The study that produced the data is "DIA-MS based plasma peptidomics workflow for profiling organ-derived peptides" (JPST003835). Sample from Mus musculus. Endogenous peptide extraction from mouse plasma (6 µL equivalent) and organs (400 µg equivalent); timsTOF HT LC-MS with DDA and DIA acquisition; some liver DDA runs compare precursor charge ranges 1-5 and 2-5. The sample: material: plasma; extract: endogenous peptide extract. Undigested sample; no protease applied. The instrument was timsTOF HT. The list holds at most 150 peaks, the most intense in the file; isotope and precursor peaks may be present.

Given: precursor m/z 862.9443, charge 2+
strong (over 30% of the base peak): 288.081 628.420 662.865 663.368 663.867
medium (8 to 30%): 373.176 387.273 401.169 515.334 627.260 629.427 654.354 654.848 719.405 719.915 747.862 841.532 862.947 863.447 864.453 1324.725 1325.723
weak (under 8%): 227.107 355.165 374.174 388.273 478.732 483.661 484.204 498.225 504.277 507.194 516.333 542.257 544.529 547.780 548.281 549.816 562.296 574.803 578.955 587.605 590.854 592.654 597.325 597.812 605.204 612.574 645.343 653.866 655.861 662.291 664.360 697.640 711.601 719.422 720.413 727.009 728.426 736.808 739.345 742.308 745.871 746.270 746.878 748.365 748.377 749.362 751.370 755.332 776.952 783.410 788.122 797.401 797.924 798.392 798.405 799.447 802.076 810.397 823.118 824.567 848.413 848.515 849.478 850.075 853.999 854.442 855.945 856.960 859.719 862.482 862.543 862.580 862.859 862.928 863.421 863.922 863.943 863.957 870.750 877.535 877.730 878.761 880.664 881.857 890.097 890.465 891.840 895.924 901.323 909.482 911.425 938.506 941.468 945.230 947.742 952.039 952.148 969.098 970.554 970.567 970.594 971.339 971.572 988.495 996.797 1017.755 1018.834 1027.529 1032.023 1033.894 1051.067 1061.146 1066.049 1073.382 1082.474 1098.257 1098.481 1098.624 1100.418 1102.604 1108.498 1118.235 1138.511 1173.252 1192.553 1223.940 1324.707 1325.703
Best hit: DGDLPEQENVLQRVL, probability 99%
Molecular formula: C73H121N21O27 | Calculated monoisotopic mass: 1723.8741 Da | Mass error: -0.0 ppm | Protein's organism: Mus musculus | Measured neutral mass: 1723.874 Da | Residues whose order the peaks leave open: D1-D3, N9-V10
Fragment annotation:
b3: 288.081
int. PEQ: 355.165
y3: 387.273
y3 isotope: 388.273
b4: 401.169
int. PEQE: 484.204
b5: 498.225
y4: 515.334
y4 isotope: 516.333
y9^2: 549.816
b6: 627.260
y5: 628.420
y5 isotope: 629.427
y11-18^2: 653.866
y11-17^2: 654.354
y11^2: 662.865
y11^2 isotope: 663.368
y11^2 2nd isotope: 663.867
y12^2: 719.405
b13-17^2: 739.345
b13^2: 747.862
b13^2 isotope: 748.365
b7: 755.332
b14^2: 797.401
y7: 841.532
parent-17^2: 854.442
parent^2: 862.947
parent^2 isotope: 863.447
parent^2 2nd isotope: 863.943
parent^2 3rd isotope: 864.453
y8: 970.567
y8 isotope: 971.572
y9: 1098.624
b11-18: 1192.553
y11: 1324.725
y11 isotope: 1325.723